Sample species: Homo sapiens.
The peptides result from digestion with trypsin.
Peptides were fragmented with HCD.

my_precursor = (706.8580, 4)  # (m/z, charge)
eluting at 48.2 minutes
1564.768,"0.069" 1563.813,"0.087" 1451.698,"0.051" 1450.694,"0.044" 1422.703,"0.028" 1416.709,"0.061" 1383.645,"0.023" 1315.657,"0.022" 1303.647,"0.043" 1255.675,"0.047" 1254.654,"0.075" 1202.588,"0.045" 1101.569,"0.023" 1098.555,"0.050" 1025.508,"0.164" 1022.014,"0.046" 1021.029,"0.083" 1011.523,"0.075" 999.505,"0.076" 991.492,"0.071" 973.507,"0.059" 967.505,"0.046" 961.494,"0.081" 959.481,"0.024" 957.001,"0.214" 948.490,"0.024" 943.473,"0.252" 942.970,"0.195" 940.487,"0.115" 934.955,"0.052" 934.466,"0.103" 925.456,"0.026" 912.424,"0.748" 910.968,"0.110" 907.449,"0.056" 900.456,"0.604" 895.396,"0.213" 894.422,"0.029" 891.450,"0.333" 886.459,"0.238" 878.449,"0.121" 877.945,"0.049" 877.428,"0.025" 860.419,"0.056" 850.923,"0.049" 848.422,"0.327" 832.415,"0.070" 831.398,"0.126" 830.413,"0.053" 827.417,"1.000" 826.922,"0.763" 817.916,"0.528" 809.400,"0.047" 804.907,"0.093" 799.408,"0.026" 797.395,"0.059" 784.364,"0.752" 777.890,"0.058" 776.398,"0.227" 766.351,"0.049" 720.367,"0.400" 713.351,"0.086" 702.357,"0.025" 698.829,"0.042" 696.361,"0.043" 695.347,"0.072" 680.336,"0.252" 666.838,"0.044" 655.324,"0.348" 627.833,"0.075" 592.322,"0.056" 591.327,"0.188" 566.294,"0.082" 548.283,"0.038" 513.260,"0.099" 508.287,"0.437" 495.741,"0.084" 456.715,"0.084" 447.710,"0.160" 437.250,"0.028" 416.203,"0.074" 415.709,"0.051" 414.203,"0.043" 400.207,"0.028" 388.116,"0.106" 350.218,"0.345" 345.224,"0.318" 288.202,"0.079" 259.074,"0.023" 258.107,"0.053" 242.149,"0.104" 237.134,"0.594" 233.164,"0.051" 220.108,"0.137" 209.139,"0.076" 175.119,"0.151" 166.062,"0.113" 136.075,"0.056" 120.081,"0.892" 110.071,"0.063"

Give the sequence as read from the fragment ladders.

The precursor, m/z 706.8580 with charge state 4+, has neutral mass 2823.403 Da.

The y ions, taken from the C-terminus, build up from water plus a proton (19.018):
y1 175.119: +156.101 = R
y2 288.202: +113.083 = L/I
y3 345.224: +57.022 = G
y4 508.287: +163.063 = Y
y5 655.324: +147.037 = M(+15.99)
y6 784.364: +129.040 = E
y7 912.424: +128.060 = Q
y8 1025.508: +113.084 = L/I
What remains between the final y ion and the whole peptide (MH+)? 1798.90 = a gap (residues unknown)

b ions: N-terminus first, starting mass one proton (1.007):
b2 237.134: +236.127 = a gap (could be H + V, in either order)
b3 350.218: +113.084 = L/I
b4 437.250: +87.032 = S
b5 566.294: +129.044 = E
b6 680.336: +114.042 = N
b8 940.487: +260.151 = a gap (could be F + L/I, in either order)
b9 1011.523: +71.036 = A
b10 1098.555: +87.032 = S
b11 1254.654: +156.099 = R

Across the two ladders, b 1254.654 to the complement of y 1025.508: 545.26 = a gap (residues unknown)

So far the sequence reads (236.127 Da)LSEN(260.151 Da)ASR(545.26 Da)LQEM[Oxidation]YGLR, with masses in place of the unread parts. Read L as L or I.

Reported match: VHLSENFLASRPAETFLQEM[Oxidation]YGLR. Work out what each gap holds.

VH accounts for the 236.127 gap (calc. 236.127).
FL accounts for the 260.151 gap (calc. 260.152).
PAETF accounts for the 545.26 gap (calc. 545.249).
Whole peptide: calculated 2823.401 Da, measured 2823.403.

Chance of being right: 0.99
Matched peaks: 175.12 -> y1; 288.20 -> y2; 345.22 -> y3; 508.29 -> y4; 655.32 -> y5; 784.36 -> y6; 912.42 -> y7; 456.72 -> y7 2+; 1025.51 -> y8; 513.26 -> y8 2+; 907.45 -> y15 2+; 942.97 -> y16 2+; 999.51 -> y17 2+; 237.13 -> b2; 350.22 -> b3; 437.25 -> b4; 566.29 -> b5; 680.34 -> b6; 414.20 -> b7 2+; 940.49 -> b8; 1011.52 -> b9; 1098.56 -> b10; 1254.65 -> b11; 627.83 -> b11 2+; 776.40 -> b14 2+; 826.92 -> b15 2+; 900.46 -> b16 2+; 957.00 -> b17 2+; 1021.03 -> b18 2+; 591.33 -> y5-CH4SO; 720.37 -> y6-CH4SO; 766.35 -> y6-H2O; 848.42 -> y7-CH4SO; 895.40 -> y7-NH3; 447.71 -> y7-H2O 2+; 910.97 -> y16-CH4SO 2+; 967.51 -> y17-CH4SO 2+; 548.28 -> b5-H2O; 809.40 -> b7-H2O; 817.92 -> b15-H2O 2+; 891.45 -> b16-H2O 2+; 948.49 -> b17-NH3 2+; 209.14 -> a2; 702.36 -> prec-H2O 4+; 242.15 -> internal LQ; 258.11 -> internal QE; 110.07 -> Imm-H; 120.08 -> Imm-F; 136.08 -> Imm-Y; 827.42 -> b15 2+ 13C; 943.47 -> y16 2+ 13C